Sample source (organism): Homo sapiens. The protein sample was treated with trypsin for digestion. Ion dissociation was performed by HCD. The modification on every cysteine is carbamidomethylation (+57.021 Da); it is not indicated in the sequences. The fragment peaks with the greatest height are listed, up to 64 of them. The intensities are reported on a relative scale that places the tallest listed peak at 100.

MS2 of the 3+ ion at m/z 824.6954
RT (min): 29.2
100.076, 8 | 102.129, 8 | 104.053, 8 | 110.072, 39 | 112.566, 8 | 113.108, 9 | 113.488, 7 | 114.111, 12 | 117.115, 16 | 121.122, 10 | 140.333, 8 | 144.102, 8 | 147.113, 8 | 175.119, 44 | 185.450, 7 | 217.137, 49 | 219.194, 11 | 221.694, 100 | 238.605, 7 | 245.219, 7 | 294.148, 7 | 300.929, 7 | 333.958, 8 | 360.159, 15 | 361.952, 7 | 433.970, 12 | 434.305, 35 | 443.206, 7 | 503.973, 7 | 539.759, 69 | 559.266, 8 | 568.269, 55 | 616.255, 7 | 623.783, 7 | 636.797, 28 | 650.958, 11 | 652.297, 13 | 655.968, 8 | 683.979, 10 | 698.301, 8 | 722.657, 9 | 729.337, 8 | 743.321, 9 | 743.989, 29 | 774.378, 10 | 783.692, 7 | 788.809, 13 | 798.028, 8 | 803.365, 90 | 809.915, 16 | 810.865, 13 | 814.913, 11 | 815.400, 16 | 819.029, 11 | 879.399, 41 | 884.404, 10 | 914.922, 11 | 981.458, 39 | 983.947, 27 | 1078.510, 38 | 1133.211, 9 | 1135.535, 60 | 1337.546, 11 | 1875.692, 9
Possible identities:
1. MIDM(ox)HAHYNAHGPPHTMQPDR - probable
PTMs: oxidation on M4 | Error: -1.5 ppm | Intensity explained: 54% | Bonds covered: 12 of 20 | Species: Homo sapiens | Measured neutral mass: 2471.064 Da | Residues the ladder does not order: M1-I2, M4-H5, N9-A10, H15-D20
Assignments:
100.076, 8 "none" | 102.129, 8 "none" | 104.053, 8 "immonium M" | 110.072, 39 "immonium H" | 112.566, 8 "none" | 113.108, 9 "none" | 113.488, 7 "none" | 114.111, 12 "none" | 117.115, 16 "none" | 121.122, 10 "none" | 140.333, 8 "none" | 144.102, 8 "none" | 147.113, 8 "none" | 175.119, 44 "y1" | 185.450, 7 "none" | 217.137, 49 "a2" | 219.194, 11 "none" | 221.694, 100 "none" | 238.605, 7 "none" | 245.219, 7 "none" | 294.148, 7 "none" | 300.929, 7 "none" | 333.958, 8 "none" | 360.159, 15 "b3" | 361.952, 7 "none" | 433.970, 12 "none" | 434.305, 35 "none" | 443.206, 7 "none" | 503.973, 7 "none" | 539.759, 69 "y9^2" | 559.266, 8 "y10-18^2" | 568.269, 55 "y10^2" | 616.255, 7 "none" | 623.783, 7 "none" | 636.797, 28 "y11^2" | 650.958, 11 "none" | 652.297, 13 "none" | 655.968, 8 "none" | 683.979, 10 "none" | 698.301, 8 "none" | 722.657, 9 "none" | 729.337, 8 "y13^2" | 743.321, 9 "y19^3" | 743.989, 29 "none" | 774.378, 10 "none" | 783.692, 7 "none" | 788.809, 13 "none" | 798.028, 8 "none" | 803.365, 90 "parent-64^3" | 809.915, 16 "none" | 810.865, 13 "y14^2" | 814.913, 11 "none" | 815.400, 16 "none" | 819.029, 11 "parent-17^3" | 879.399, 41 "y15^2" | 884.404, 10 "y7" | 914.922, 11 "y16^2" | 981.458, 39 "y8" | 983.947, 27 "none" | 1078.510, 38 "y9" | 1133.211, 9 "none" | 1135.535, 60 "y10" | 1337.546, 11 "b11" | 1875.692, 9 "none"